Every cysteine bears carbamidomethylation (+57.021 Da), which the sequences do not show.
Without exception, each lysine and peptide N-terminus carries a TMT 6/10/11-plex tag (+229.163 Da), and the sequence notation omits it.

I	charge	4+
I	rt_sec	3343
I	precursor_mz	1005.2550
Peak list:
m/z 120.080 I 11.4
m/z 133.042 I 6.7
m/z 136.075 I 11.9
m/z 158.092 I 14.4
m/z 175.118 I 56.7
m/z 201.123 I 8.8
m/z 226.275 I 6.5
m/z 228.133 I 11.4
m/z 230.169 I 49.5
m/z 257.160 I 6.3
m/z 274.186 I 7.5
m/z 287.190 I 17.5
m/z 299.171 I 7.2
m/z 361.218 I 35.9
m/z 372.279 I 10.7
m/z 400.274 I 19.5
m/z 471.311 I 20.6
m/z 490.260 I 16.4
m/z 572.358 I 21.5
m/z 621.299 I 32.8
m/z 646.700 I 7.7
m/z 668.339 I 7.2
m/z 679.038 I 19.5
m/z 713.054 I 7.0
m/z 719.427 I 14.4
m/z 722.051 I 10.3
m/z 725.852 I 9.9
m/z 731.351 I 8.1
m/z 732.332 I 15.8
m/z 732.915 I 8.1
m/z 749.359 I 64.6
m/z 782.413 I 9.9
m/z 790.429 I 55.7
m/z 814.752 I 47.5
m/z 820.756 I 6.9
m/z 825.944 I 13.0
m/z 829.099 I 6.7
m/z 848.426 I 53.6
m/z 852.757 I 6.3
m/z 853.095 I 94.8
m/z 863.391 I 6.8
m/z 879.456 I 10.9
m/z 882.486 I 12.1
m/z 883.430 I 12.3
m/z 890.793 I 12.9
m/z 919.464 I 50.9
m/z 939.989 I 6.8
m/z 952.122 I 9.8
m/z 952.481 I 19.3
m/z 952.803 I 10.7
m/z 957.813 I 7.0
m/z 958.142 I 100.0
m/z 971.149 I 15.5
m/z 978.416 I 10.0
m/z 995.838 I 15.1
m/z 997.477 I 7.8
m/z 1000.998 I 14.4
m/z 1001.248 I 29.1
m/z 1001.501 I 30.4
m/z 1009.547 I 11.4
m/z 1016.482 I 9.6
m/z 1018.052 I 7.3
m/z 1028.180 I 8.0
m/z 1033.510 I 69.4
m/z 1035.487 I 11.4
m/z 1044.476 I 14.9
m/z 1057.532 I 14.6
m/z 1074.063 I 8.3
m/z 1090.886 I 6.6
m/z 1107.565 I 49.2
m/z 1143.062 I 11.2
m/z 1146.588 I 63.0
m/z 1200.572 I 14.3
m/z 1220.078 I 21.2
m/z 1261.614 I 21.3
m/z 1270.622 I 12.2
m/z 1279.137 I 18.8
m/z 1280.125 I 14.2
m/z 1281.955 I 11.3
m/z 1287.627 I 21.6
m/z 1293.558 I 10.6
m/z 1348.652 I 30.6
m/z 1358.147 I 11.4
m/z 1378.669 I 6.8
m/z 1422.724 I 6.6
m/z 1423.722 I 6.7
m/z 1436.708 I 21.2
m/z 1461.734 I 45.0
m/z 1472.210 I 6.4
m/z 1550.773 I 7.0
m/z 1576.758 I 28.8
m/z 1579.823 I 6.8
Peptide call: GLATFCLDKDALRDEYDDLSDLNAVQMESVR
Confidence: almost certain, 99%
Modified residues: only the fixed ones
Formula: C166[13C]8H279N43[15N]2O59S2
Mass error: +1.1 ppm
Matched intensity: 82%
Backbone bonds with an ion: 27 of 30
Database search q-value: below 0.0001
Protein match: Membrane-associated progesterone receptor component 2 (PGRMC2, O15173)
Protein positions: 154-184
Order not fixed by the main ion series: L7-D8, R13-D14, Y16-D17
Annotation: y1 175.12 | y2 274.19 | y3 361.22 | y4 490.26 | y5 621.30 | y6 749.36 | y7 848.43 | y8 919.46 | y9 1033.51 | y10 1146.59 | y11 1261.61 | y12 1348.65 | y13 1461.73 | y14 1576.76 | y21^2 1220.08 | y23^3 971.15 | b1 287.19 | b2 400.27 | b3 471.31 | b4 572.36 | b5 719.43 | b6 879.46 | b8 1107.57 | b9^2 732.92 | b10^2 790.43 | b11^2 825.94 | b12^2 882.49 | b14^2 1018.05 | b14^3 679.04 | b15^3 722.05 | b17^3 814.75 | b18^2 1279.14 | b18^3 853.10 | b21^2 1436.71 | b21^3 958.14 | b22^3 995.84 | b24^3 1057.53 | b30^3 1281.96 | y1-NH3 158.09 | y2-NH3 257.16 | y6-H2O 731.35 | y6-NH3 732.33 | y9-NH3 1016.48 | b14-NH3^2 1009.55 | b15-NH3^2 1074.06 | b18-NH3^2 1270.62 | a2 372.28 | p-NH3^4 1001.00 | int(LS) 201.12 | int(LN) 228.13 | int(LNA) 299.17 | imm(F) 120.08 | imm(C(cam)) 133.04 | imm(Y) 136.08 | cleaved tag 230.17 | p-NH3^4+i 1001.25 | p-NH3^4+2i 1001.50

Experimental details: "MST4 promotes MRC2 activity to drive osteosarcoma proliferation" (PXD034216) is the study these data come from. Biological source: Homo sapiens. Experimental condition: strain: SaOS-2; material: osteosarcoma cells; tmt mix: MST4 overexpression and empty vector control, three replicates each. Digestion of the proteins employed trypsin. Acquired on Orbitrap Fusion with HCD.